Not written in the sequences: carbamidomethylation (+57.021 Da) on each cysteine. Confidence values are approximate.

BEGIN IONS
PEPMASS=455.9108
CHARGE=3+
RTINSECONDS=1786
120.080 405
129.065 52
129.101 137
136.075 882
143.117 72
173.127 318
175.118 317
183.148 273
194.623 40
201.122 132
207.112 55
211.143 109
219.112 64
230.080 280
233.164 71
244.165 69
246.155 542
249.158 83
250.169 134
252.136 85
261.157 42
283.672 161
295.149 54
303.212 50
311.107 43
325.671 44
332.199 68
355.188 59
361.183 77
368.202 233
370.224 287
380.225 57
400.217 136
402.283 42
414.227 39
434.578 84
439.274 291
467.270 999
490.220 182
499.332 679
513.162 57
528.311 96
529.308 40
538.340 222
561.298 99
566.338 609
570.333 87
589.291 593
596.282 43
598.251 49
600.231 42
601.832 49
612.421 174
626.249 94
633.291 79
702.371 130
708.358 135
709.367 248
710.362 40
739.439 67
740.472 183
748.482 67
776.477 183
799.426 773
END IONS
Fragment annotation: 175.118: y1 +R, 303.212: y2 +K, 402.283: y3 +V, 499.332: y4 +P, 250.169: y4++, 612.421: y5 +L, 740.472: y6 +Q, 528.311: y9++ +SDI, 601.832: y10++ +M[Oxidation], 311.107: b2 +YM[Oxidation], 513.162: b4 +SD, 626.249: b5 +I, 598.251: a5, 434.578: precursor-CH4SO+++, 136.075: imm. Y
Putative IDs:
#1 YM[Oxidation]SDIQLPVKR (very strong)
Modified residues: oxidation on M2
Chemical formula: C60H100N16O18S
Theoretical neutral mass: 1364.7122 Da
Bond coverage: 9 of 10
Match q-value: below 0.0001
Protein: Probable phosphomannomutase (F52B11.2, Q9XUE6)
Protein positions: 112-122
Species: Caenorhabditis elegans
Order not fixed by the main ion series: S3-D4

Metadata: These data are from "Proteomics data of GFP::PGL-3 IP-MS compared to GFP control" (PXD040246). The sample was prepared from Caenorhabditis elegans. Conditions of this sample: material: embryos; treatment: heat stress (26 °C); extract: GFP-Trap immunoprecipitation. Protease for the digest: trypsin. Fragmentation by HCD; spectra measured on Orbitrap Exploris 480.